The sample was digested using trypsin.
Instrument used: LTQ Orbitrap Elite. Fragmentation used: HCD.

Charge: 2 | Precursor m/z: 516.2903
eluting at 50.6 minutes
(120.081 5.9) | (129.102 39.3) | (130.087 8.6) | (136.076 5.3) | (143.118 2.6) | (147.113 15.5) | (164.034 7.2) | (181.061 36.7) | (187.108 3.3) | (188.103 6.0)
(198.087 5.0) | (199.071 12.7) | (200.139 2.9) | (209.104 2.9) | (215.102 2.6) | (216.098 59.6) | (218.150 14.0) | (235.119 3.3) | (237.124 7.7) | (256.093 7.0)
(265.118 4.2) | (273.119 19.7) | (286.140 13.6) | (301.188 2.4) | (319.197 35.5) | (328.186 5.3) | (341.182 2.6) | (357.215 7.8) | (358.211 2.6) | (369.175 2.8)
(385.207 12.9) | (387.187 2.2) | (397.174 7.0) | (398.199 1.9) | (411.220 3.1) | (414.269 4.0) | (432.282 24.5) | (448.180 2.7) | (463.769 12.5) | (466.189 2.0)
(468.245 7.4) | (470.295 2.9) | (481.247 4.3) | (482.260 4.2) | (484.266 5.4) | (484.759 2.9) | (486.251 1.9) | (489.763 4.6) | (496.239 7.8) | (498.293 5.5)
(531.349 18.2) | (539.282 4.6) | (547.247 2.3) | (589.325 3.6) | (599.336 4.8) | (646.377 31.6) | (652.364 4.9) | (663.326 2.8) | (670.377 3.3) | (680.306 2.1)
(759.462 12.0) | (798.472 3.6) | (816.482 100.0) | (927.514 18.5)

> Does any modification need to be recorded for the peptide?
No modifications to list.

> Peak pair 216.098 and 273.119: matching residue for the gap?
The gap is 57.021, which matches glycine (G), residue mass 57.021.

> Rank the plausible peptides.
SQGLDVLTAK (near certain)

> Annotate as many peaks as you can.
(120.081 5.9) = unknown | (129.102 39.3) = y1-H2O | (130.087 8.6) = y1-NH3 | (136.076 5.3) = unknown | (143.118 2.6) = unknown | (147.113 15.5) = y1 | (164.034 7.2) = unknown | (181.061 36.7) = unknown | (187.108 3.3) = internal-DV-CO | (188.103 6.0) = a2
(198.087 5.0) = b2-H2O | (199.071 12.7) = b2-NH3 | (200.139 2.9) = y2-H2O | (209.104 2.9) = unknown | (215.102 2.6) = internal-DV | (216.098 59.6) = b2 | (218.150 14.0) = y2 | (235.119 3.3) = unknown | (237.124 7.7) = unknown | (256.093 7.0) = b3-NH3
(265.118 4.2) = unknown | (273.119 19.7) = b3 | (286.140 13.6) = internal-GLD | (301.188 2.4) = y3-H2O | (319.197 35.5) = y3 | (328.186 5.3) = internal-LDV | (341.182 2.6) = unknown | (357.215 7.8) = unknown | (358.211 2.6) = unknown | (369.175 2.8) = b4-NH3
(385.207 12.9) = internal-GLDV | (387.187 2.2) = unknown | (397.174 7.0) = unknown | (398.199 1.9) = unknown | (411.220 3.1) = unknown | (414.269 4.0) = y4-H2O | (432.282 24.5) = y4 | (448.180 2.7) = unknown | (463.769 12.5) = y9-H2O^2 | (466.189 2.0) = unknown
(468.245 7.4) = unknown | (470.295 2.9) = unknown | (481.247 4.3) = unknown | (482.260 4.2) = unknown | (484.266 5.4) = unknown | (484.759 2.9) = unknown | (486.251 1.9) = unknown | (489.763 4.6) = unknown | (496.239 7.8) = unknown | (498.293 5.5) = unknown
(531.349 18.2) = y5 | (539.282 4.6) = unknown | (547.247 2.3) = unknown | (589.325 3.6) = unknown | (599.336 4.8) = unknown | (646.377 31.6) = y6 | (652.364 4.9) = unknown | (663.326 2.8) = unknown | (670.377 3.3) = unknown | (680.306 2.1) = unknown
(759.462 12.0) = y7 | (798.472 3.6) = y8-H2O | (816.482 100.0) = y8 | (927.514 18.5) = y9-NH3

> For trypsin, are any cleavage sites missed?
No, none.

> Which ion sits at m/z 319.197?
m/z 319.197 represents y3, namely the last 3 residues (TAK), charge 1+.

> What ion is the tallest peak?
Assignment for m/z 816.482: y8, i.e. the last 8 residues (GLDVLTAK), charge 1+.